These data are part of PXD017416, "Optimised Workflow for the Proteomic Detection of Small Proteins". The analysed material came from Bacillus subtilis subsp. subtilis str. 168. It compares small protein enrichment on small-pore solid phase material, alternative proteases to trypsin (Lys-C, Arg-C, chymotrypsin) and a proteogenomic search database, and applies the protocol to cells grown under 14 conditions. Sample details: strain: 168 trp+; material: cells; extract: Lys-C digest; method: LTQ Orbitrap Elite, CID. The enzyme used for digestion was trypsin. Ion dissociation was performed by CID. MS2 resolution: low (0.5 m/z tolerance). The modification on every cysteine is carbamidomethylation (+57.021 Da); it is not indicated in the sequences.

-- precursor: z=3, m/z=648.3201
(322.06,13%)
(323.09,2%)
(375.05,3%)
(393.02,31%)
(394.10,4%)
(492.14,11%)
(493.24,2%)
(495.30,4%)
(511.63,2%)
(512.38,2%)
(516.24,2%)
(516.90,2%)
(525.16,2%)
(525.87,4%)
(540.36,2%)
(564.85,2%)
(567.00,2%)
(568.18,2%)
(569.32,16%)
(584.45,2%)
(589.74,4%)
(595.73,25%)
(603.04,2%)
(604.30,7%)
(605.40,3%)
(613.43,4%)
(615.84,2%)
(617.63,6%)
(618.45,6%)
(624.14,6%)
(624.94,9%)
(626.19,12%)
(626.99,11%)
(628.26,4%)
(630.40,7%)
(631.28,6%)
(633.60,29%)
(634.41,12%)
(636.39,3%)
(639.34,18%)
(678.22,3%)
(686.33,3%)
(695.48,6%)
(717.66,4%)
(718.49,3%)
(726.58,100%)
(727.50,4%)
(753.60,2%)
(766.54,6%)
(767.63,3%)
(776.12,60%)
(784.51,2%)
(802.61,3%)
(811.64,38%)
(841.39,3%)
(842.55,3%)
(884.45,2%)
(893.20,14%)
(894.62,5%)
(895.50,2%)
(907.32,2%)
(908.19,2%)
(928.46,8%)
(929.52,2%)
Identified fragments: 495.30 y4, 569.32 y10^2, 633.60 y11^2, 726.58 y12^2, 776.12 y13^2, 811.64 y14^2, 595.73 y15^3, 322.06 b2, 393.02 b3, 492.14 b4, 678.22 b5, 624.94 b10^2, 893.20 y15^2 or b7, 394.10 b3 M+1, 493.24 b4 M+1
Proposed peptide: [+43.0058]-DYAVWQSRQAAEGYKK (0.85) or something else (0.15)
Modified residues: carbamylation on the N-terminus | Molecular formula: C86H127N25O27 | Monoisotopic mass: 1941.9333 Da | Explained intensity: 64% | Cleavages seen: 8 of 15 | Protein match: Surfactin synthase subunit 1 (srfAA, P27206) | Measured neutral mass: 1941.938 Da | Order taken from the database: S7-A10, A11-E12, G13-K16